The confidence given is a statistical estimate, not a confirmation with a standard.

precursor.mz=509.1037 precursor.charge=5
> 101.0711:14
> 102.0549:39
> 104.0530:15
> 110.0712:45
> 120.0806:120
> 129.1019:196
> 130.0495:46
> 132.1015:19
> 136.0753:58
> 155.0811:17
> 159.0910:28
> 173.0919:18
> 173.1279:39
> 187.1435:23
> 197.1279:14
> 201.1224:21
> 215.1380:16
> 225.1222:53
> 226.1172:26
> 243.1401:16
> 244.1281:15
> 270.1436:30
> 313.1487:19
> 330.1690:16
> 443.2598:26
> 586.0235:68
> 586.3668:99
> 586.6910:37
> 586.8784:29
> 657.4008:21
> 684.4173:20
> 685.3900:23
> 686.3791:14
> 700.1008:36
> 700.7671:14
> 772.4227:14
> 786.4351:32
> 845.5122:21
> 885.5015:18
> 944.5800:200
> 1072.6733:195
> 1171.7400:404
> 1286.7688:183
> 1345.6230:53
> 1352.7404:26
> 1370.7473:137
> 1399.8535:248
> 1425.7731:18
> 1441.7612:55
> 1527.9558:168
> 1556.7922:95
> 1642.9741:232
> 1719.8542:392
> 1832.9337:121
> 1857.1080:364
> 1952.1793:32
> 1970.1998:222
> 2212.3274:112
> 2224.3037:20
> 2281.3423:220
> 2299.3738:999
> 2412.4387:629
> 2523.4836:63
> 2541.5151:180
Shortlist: {"[Acetyl]-SLSNKLTLDKLDVKGKRVVMRV": "99%"}
Modified residues: acetylation on the N-terminus
Elemental formula: C111H201N33O32S
Calculated monoisotopic mass: 2540.4836 Da
Precursor error: -0.6 ppm
Intensity explained: 72%
Protein's organism: Homo sapiens
Observed mass: 2540.482 Da
Ion assignments:
> 101.0711:14 "n/a"
> 102.0549:39 "a1"
> 104.0530:15 "M immonium"
> 110.0712:45 "n/a"
> 120.0806:120 "n/a"
> 129.1019:196 "n/a"
> 130.0495:46 "b1"
> 132.1015:19 "n/a"
> 136.0753:58 "n/a"
> 155.0811:17 "n/a"
> 159.0910:28 "n/a"
> 173.0919:18 "n/a"
> 173.1279:39 "internal LS-CO"
> 187.1435:23 "n/a"
> 197.1279:14 "n/a"
> 201.1224:21 "internal LS"
> 215.1380:16 "a2"
> 225.1222:53 "b2-H2O"
> 226.1172:26 "n/a"
> 243.1401:16 "n/a"
> 244.1281:15 "internal DK"
> 270.1436:30 "n/a"
> 313.1487:19 "n/a"
> 330.1690:16 "b3"
> 443.2598:26 "internal LSNK"
> 586.0235:68 "y15+++"
> 586.3668:99 "n/a"
> 586.6910:37 "n/a"
> 586.8784:29 "n/a"
> 657.4008:21 "y17+++"
> 684.4173:20 "n/a"
> 685.3900:23 "b6"
> 686.3791:14 "n/a"
> 700.1008:36 "y18+++"
> 700.7671:14 "n/a"
> 772.4227:14 "n/a"
> 786.4351:32 "b7"
> 845.5122:21 "n/a"
> 885.5015:18 "n/a"
> 944.5800:200 "y8"
> 1072.6733:195 "y9"
> 1171.7400:404 "y10"
> 1286.7688:183 "y11"
> 1345.6230:53 "n/a"
> 1352.7404:26 "b12-H2O"
> 1370.7473:137 "b12"
> 1399.8535:248 "y12"
> 1425.7731:18 "n/a"
> 1441.7612:55 "n/a"
> 1527.9558:168 "y13"
> 1556.7922:95 "n/a"
> 1642.9741:232 "y14"
> 1719.8542:392 "n/a"
> 1832.9337:121 "n/a"
> 1857.1080:364 "y16"
> 1952.1793:32 "y17-H2O"
> 1970.1998:222 "y17"
> 2212.3274:112 "y19"
> 2224.3037:20 "n/a"
> 2281.3423:220 "y20-H2O"
> 2299.3738:999 "y20"
> 2412.4387:629 "y21"
> 2523.4836:63 "n/a"
> 2541.5151:180 "n/a"

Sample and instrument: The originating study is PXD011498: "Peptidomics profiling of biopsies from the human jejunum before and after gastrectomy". Biological source: Homo sapiens. Sample conditions: material: jejunum biopsy tissue; extract: peptides, guanidine HCl homogenate, acetonitrile precipitation, HLB solid phase extraction, reduced and alkylated. Note that the peptides were measured with no protease digestion. Run on Q Exactive.